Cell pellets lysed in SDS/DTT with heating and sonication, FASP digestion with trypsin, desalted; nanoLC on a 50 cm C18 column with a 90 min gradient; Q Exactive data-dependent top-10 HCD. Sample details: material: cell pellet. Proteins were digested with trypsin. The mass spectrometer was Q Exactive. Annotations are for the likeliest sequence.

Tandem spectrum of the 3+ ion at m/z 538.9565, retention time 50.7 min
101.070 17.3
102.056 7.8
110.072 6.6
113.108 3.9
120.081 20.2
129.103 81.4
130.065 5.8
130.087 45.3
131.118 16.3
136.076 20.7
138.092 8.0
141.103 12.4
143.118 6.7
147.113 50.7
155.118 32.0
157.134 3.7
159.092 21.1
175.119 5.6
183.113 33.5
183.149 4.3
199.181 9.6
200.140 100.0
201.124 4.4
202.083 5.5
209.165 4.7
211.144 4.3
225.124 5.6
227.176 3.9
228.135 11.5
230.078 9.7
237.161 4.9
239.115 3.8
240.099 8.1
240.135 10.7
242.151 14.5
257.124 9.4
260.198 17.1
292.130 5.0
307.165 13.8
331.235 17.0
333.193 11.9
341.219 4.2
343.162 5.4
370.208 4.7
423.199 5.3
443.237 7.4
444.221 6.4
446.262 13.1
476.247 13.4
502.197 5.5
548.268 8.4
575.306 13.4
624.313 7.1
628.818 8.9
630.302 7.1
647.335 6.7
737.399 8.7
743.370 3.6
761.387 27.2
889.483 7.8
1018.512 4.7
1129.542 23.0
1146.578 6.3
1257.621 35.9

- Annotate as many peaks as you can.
  147.113 y1; 260.198 y2; 331.235 y3; 446.262 y4; 575.306 y5; 761.387 y6; 889.483 y7; 1146.578 y9; 228.135 b2; 341.219 b3; 129.103 y1-H2O; 130.087 y1-NH3; 743.370 y6-H2O; 1257.621 y10-NH3; 628.818 y10-H2O++; 200.140 a2; 199.181 LL-CO internal; 227.176 LL internal; 242.151 LQ internal; 257.124 QQ internal; 370.208 LQQ internal; 502.197 WEDA internal; 101.070 imm. Q; 102.056 imm. E; 159.092 imm. W

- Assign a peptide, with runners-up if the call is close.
  NLLQQEKWEDALK
Conf.: firm

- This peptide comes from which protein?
  Tetratricopeptide repeat protein (FUT82_00245, A0AAF1DBA5, Treponema phagedenis), residues 64 to 76; it is shared, with other genes numbering 1.

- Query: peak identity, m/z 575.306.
  The peak at m/z 575.306 comes from y5, that is, the last 5 residues (EDALK), charge 1+.